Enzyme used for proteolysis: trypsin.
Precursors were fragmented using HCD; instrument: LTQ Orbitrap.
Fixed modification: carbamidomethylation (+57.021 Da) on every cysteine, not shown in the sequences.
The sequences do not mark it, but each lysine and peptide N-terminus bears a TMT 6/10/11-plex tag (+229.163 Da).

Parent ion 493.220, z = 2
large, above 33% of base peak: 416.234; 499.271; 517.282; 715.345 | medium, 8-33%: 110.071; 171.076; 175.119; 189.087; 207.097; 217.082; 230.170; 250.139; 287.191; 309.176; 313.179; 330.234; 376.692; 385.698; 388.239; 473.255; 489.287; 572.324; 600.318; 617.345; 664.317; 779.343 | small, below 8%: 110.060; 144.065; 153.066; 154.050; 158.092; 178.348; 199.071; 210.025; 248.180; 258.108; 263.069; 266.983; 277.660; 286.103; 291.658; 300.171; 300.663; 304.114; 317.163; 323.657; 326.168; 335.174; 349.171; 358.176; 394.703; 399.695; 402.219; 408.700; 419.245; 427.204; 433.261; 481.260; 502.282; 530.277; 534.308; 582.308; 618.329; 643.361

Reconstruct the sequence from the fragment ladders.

Precursor m/z 493.220 at 2+ works out to 984.425 Da neutral mass.

b ladder as read from the N-terminus, with a proton (1.007) as the base:
b1 287.191: +286.184 = G with the terminal +229.16
b2 416.234: +129.043 = E
b3 517.282: +101.048 = T
b4 664.317: +147.035 = M(+15.99)
b5 779.343: +115.026 = D
Interval from the last b ion to the full peptide (MH+ less H2O): 188.08 = possibly G + M, or S + T (order not shown)

What the steps support is GETM(ox)D<188.08>; they leave the rest open.

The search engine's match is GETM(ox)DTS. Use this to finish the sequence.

The gap of 188.08 is TS, calculated 188.080.
Its calculated mass is 984.427 Da, and the precursor gives 984.425.

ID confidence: very likely, 90%
Fragment ions:
| m/z | ion |
|---|---|
| 517.282 | b3 |
| 499.271 | b3-18 |
| 416.234 | b2 |
| 715.345 | b5-64 |
| 489.287 | a3 |
| 189.087 | y2-18 |
| 600.318 | b4-64 |
| 388.239 | a2 |
| 217.082 | int(DT) |
| 230.170 | tag ion |
| 779.343 | b5 |
| 664.317 | b4 |
| 287.191 | b1 |
| 207.097 | y2 |
| 199.071 | int(DT-18) |
| 304.114 | y3-18 |
| 263.069 | int(M(ox)D) |